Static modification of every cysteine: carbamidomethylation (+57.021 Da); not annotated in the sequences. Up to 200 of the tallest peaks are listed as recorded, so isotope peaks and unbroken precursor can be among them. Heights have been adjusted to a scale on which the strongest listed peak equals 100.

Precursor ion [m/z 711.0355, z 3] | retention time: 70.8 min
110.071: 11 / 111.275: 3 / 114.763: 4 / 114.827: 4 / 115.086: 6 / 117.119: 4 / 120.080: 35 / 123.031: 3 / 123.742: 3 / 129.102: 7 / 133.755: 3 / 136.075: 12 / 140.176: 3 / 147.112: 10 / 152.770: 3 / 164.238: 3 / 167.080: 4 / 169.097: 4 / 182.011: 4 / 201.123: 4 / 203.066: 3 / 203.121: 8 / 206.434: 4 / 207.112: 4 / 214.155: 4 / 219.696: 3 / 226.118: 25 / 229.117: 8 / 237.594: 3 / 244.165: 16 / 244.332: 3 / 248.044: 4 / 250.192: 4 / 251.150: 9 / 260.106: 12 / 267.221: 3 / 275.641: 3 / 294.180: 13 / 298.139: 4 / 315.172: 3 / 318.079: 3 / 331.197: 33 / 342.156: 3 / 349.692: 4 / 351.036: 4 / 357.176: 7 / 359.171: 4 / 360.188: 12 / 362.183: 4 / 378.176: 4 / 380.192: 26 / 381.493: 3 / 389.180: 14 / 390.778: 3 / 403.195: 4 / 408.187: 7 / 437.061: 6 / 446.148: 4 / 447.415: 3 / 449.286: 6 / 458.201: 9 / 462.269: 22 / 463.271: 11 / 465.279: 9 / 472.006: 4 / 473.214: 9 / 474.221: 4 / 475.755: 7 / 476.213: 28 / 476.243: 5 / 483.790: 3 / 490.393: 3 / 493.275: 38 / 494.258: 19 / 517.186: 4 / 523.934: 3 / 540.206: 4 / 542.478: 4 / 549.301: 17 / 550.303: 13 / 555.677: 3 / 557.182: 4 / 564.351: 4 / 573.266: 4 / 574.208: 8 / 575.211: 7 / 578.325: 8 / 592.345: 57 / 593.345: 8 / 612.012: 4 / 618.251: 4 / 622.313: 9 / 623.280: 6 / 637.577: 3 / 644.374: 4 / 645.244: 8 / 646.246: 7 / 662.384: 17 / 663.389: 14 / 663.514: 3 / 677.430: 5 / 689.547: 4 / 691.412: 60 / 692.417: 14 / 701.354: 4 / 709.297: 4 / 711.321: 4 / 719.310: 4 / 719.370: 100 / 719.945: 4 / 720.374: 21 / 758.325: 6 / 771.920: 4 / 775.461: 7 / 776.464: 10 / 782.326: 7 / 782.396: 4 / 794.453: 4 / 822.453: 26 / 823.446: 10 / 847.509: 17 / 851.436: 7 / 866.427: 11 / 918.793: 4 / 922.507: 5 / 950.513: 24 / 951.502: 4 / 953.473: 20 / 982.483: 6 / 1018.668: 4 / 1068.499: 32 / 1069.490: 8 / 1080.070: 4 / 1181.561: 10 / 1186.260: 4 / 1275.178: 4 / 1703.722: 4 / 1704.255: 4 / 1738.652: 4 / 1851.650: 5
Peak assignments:
y1 147.112
y2 244.165
y3 331.197
y4 494.258
y5 622.313
y6 719.370
y6++ 360.188
y8 953.473
y9 1068.499
b3 380.192
b4 493.275
b5 592.345
b6 691.412
b7 822.453
b8 950.513
b8++ 475.755
y1-H2O 129.102
y6-H2O 701.354
b3-H2O 362.183
a4 465.279
a5 564.351
a7 794.453
int ID-CO 201.123
int DS 203.066
int PQ 226.118
int ID 229.117
int HL 251.150
int MQ 260.106
int QID 357.176
int VMQ 359.171
int PQY 389.180
int HLVV 449.286
int PQYS 476.213
int PQYSP 573.266
imm H 110.071
imm F 120.080
imm Y 136.075
b5 M+1 593.345
b6 M+1 692.417
y6 M+1 720.374
Putative peptide: LEHLVVMQIDSFPQYSPK (high, 99%)
Monoisotopic mass: 2130.0820 Da
Error: +1.3 ppm
Backbone bonds with an ion: 14 of 17
Source protein: DNA-dependent protein kinase catalytic subunit (PRKDC, P78527)
Residues: 435-452
Observed mass: 2130.085 Da

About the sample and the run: This one is from Homo sapiens. The peptide ions were fragmented by HCD.